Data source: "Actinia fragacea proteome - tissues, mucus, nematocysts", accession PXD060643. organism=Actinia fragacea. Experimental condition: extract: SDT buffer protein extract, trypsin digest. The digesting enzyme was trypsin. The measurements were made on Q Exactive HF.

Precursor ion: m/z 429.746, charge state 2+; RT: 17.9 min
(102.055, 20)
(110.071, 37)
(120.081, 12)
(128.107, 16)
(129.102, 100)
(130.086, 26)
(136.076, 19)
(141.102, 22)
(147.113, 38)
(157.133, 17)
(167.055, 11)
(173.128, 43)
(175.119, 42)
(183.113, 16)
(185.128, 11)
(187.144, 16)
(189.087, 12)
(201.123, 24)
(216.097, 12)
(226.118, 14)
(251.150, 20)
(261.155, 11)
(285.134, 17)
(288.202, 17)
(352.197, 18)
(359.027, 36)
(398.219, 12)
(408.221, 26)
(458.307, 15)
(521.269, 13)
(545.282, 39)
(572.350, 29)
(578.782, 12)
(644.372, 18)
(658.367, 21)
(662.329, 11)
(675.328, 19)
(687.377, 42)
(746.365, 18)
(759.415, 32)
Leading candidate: VTLHFNK
How sure: near certain, 99%
Lower-ranked matches: none found
Molecular formula: C40H63N11O10
Explained intensity: 49%
Cleavages seen: 6 of 6
Observed mass: 857.477 Da
Ion assignments: {"110.071": "Imm-H", "120.081": "Imm-F", "129.102": "y1-H2O", "130.086": "y1-NH3", "147.113": "y1", "173.128": "a2", "183.113": "b2-H2O", "201.123": "b2", "261.155": "y2", "352.197": "int. TLH", "398.219": "int. LHF", "408.221": "y3", "545.282": "y4", "658.367": "y5", "759.415": "y6"}